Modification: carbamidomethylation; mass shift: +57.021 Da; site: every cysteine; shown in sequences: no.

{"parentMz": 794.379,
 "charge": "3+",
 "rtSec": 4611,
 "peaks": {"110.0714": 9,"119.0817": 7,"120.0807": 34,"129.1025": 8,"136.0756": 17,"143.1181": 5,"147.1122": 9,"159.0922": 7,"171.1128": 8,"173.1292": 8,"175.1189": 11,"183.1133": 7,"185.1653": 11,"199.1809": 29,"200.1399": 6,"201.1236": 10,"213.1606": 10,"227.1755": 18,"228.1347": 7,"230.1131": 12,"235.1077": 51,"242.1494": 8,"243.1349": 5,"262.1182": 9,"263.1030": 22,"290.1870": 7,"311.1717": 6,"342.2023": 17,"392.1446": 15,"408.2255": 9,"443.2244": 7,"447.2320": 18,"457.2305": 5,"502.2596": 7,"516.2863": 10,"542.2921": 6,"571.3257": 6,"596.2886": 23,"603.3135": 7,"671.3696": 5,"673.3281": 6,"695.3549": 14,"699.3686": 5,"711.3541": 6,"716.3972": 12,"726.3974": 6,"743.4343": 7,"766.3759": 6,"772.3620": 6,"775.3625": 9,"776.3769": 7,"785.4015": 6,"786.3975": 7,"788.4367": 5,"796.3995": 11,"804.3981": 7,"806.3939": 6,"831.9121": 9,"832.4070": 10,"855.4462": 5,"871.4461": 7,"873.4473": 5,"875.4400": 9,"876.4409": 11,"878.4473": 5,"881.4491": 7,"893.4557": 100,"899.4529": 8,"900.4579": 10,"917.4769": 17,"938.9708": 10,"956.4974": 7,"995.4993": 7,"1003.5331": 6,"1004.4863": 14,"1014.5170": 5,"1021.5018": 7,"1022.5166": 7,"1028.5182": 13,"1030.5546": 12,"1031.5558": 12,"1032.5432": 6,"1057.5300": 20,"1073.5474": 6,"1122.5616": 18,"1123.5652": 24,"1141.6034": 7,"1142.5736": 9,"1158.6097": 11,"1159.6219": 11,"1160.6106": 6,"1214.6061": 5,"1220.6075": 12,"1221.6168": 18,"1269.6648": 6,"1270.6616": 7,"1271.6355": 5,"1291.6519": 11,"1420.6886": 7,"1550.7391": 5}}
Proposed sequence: DFELDVLEEAYTTEHW[Oxidation]LVR [0.60] or DFELDVLEEAYTTEH[Oxidation]WLVR [0.10] or something else [0.30]
Positional isomers that this scan does not fully resolve.
Neutral mass: 2380.115 Da
Ions assigned (best match): 110.0714: imm. H, 120.0807: imm. F, 136.0756: imm. Y, 159.0922: imm. W, 175.1189: y1, 235.1077: a2, 263.1030: b2, 342.2023: internal-VLE, 392.1446: b3, 457.2305: internal-ELDV, 726.3974: y5, 775.3625: y12++, 831.9121: y13++, 832.4070: b7, 855.4462: y6, 881.4491: y14++, 938.9708: y15++, 956.4974: y7, 995.4993: y16++, 1057.5300: y8, 1220.6075: y9, 1221.6168: y9 isotope, 1291.6519: y10, 1420.6886: y11

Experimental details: Source species: Scophthalmus maximus. Conditions of this sample: material: liver lipid droplets; time: 48 hours post-injection; treatment: PBS injection (control). Digestion: trypsin. The spectra come from Q Exactive HF, and fragmentation was by HCD.